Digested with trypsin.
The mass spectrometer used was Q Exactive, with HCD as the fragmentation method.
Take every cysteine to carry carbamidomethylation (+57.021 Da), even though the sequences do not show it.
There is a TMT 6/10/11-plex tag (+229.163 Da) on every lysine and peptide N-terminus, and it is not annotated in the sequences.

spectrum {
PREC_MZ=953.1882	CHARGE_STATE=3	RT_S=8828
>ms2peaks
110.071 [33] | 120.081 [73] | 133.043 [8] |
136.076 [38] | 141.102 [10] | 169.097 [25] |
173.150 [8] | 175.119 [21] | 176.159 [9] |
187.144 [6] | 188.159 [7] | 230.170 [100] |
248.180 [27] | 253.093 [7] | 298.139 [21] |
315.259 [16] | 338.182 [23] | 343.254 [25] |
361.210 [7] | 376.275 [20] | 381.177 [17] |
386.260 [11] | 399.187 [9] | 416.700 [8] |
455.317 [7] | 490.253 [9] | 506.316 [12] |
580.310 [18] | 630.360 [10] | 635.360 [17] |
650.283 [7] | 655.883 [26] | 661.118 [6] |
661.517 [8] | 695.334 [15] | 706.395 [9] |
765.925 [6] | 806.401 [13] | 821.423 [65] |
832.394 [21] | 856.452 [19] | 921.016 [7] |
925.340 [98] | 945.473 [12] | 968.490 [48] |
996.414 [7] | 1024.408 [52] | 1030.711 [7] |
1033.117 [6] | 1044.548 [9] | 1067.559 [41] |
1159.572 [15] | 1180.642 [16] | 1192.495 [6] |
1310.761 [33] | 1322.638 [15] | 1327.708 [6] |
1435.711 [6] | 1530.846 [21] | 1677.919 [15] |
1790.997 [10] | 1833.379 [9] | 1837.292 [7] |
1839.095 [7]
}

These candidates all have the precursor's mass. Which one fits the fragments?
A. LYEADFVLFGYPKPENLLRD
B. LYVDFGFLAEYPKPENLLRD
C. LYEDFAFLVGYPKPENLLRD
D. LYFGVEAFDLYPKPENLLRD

It's A: LYEADFVLFGYPKPENLLRD. How many b and y ions match? 17 for A, 6 for B, 11 for C and 6 for D.

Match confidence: 0.99
Interpreted peaks: 630.360 = y5 | 856.452 = y7 | 1310.761 = y9 | 655.883 = y9^2 | 1530.846 = y11 | 765.925 = y11^2 | 1677.919 = y12 | 1790.997 = y13 | 343.254 = b1 | 506.316 = b2 | 635.360 = b3 | 706.395 = b4 | 821.423 = b5 | 968.490 = b6 | 1067.559 = b7 | 1180.642 = b8 | 1327.708 = b9 | 315.259 = a1 | 455.317 = internal-PK | 120.081 = imm(F) | 136.076 = imm(Y) | 230.170 = whole tag
Probably co-isolated: MECCDVPAETLYDVLHDIEYR (3+), giving 175.119 = y1 | 338.182 = y2 | 490.253 = b2 | 580.310 = y4 | 650.283 = b3 | 695.334 = y5 | 832.394 = y6 | 925.340 = b5 | 945.473 = y7 | 1024.408 = b6 | 1044.548 = y8 | 1159.572 = y9 | 1192.495 = b8 | 1322.638 = y10 | 1435.711 = y11